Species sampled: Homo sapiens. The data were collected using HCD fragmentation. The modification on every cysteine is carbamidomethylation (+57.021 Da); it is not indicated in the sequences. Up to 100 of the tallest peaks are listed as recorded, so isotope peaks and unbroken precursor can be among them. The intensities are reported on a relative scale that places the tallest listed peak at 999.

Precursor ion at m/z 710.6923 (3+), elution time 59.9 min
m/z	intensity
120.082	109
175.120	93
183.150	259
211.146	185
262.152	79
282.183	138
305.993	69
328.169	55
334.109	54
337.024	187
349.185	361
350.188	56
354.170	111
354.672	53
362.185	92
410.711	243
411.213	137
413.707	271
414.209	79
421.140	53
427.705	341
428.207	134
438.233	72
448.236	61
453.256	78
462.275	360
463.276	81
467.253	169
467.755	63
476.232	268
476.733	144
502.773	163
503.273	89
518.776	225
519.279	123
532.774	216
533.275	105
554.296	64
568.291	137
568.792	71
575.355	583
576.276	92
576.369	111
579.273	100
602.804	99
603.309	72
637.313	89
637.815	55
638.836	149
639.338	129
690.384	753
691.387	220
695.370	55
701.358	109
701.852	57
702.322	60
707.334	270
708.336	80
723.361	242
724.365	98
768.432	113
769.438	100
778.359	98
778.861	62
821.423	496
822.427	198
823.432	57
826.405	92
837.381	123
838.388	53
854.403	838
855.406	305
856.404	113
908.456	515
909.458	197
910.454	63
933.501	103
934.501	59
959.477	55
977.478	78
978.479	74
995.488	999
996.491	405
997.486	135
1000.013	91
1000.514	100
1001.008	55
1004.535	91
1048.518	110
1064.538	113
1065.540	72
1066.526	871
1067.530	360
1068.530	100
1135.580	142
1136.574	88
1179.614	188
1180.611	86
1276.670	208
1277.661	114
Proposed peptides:
1. MPVNHQFPLASSMDLLSSR (prob. 99%)
Modified residues: none
Chemical formula: C92H148N26O28S2
Theoretical neutral mass: 2129.0398 Da
Mass error: +7.2 ppm
Explained intensity: 80%
Protein: Breast cancer anti-estrogen resistance protein 3 (BCAR3, O75815)
Location: 13-31
Neutral mass: 2129.055 Da
Residues whose order the peaks leave open: P2-V3, N4-H5
Peak identities:
y9 995.488
y10 1066.526
b7 854.403
y6 690.384
y5 575.355
y8 908.456
y7 821.423
y9 13C 996.491
y3 349.185
y10 13C 1067.530
y4 462.275
b7^2+ 427.705
b7 13C 855.406
b6 707.334
b8^2+ 476.232
int PL-CO 183.150
int PVNHQF 723.361
y6 13C 691.387
b9^2+ 532.774
y12 1276.670
y7 13C 822.427
y8 13C 909.458
y11 1179.614
int PL 211.146
y12^2+ 638.836
b8^2+ 13C 476.733
b10 1135.580
int PLA 282.183
b10^2+ 568.291
y9 13C2 997.486
b7^2+ 13C 428.207
y12^2+ 13C 639.338
b7-NH3 837.381
b9 1064.538
b7 13C2 856.404
b6^2+ 354.170
y10-H2O 1048.518
immonium F 120.082
b9^2+ 13C 533.275
b5 579.273
y18^2+ 13C 1000.514
y10 13C2 1068.530
b11-H2O^2+ 602.804
b14^2+ 778.359
int PVNHQF 13C 724.365
y1 175.120
a7 826.405
y18^2+ 1000.013
b10 13C 1136.574
y11 13C 1180.611
y4 13C 463.276
b6 13C 708.336
y2 262.152
y9-H2O 977.478
y9-H2O 13C 978.479
precursor^2+ 1065.540
b11-H2O^2+ 13C 603.309
b10^2+ 13C 568.792
y8 13C2 910.454
b14^2+ 13C 778.861
int PVNH 448.236
y7 13C2 823.432
y3 13C 350.188
y18^2+ 13C2 1001.008
b3 328.169
int SMD 334.109
int SSMD 421.140
b6^2+ 13C 354.672
b7-NH3 13C 838.388